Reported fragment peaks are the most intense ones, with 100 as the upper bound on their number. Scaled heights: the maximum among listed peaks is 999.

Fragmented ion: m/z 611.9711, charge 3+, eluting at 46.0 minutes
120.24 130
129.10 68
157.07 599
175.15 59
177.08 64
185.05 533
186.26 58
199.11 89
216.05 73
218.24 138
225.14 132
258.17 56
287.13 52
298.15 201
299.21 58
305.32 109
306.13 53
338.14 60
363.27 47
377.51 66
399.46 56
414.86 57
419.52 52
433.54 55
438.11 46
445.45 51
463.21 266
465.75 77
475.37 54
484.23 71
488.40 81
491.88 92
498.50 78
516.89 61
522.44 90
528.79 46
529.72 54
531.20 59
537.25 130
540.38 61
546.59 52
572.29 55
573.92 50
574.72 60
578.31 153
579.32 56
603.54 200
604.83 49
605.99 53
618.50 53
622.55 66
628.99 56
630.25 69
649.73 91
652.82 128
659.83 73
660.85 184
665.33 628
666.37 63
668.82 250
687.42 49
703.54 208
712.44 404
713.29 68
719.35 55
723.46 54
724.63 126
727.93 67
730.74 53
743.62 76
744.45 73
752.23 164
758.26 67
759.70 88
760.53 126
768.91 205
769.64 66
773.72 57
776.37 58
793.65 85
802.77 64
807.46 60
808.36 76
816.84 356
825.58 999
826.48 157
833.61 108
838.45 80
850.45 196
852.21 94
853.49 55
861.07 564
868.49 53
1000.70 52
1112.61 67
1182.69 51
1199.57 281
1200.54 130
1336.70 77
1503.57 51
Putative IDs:
1. IALLSHSDFGQSDSASAK - almost certain, 99%
Elemental formula: C78H124N22O29; Calculated monoisotopic mass: 1832.8905 Da; Error: +0.6 ppm; Explained intensity: 53%; Bond coverage: 13 of 17; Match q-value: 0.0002
Annotated peaks:
- 120.24: imm F
- 129.10: y1-18
- 157.07: a2
- 185.05: b2
- 218.24: y2
- 298.15: b3
- 305.32: y3
- 463.21: y5
- 498.50: b5
- 578.31: y6
- 579.32: y6 isotope
- 628.99: b12^2
- 665.33: y7
- 666.37: y7 isotope
- 668.82: y13^2
- 703.54: y14-18^2
- 712.44: y14^2
- 768.91: y15^2
- 776.37: y8-17
- 825.58: y16^2
- 850.45: y9
- 861.07: y17^2
- 1112.61: y11
- 1199.57: y12
- 1200.54: y12 isotope
- 1336.70: y13

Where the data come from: The material is from Methylorubrum extorquens PA1. The sample: strain: PA1; material: bacterial cells. Cleaved with trypsin. Acquired on Orbitrap Fusion with HCD. Fragment tolerance: 0.5 m/z.